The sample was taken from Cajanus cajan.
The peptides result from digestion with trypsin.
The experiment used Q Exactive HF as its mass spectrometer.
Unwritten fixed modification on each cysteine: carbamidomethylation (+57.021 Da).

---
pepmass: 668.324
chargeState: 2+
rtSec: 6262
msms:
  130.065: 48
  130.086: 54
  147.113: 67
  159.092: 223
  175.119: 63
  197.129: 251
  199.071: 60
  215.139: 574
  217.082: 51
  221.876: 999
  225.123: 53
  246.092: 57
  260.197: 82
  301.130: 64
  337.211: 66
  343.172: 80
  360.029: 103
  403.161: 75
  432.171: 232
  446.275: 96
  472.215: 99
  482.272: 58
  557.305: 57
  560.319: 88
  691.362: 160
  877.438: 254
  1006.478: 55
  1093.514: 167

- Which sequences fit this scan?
  1) ELSEWMNWLK - near certain

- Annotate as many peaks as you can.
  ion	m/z
y1-NH3	130.086
y1	147.113
imm. W	159.092
int SE-H2O	199.071
a2	215.139
int SE	217.082
b2-H2O	225.123
int MN	246.092
y2	260.197
int NW	301.130
int SEW	403.161
int WMN	432.171
y3	446.275
y4	560.319
y5	691.362
y6	877.438
y7	1006.478
y8	1093.514

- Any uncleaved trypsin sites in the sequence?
  Zero missed sites.

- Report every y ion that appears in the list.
  y1, y2, y3, y4, y5, y6, y7 and y8.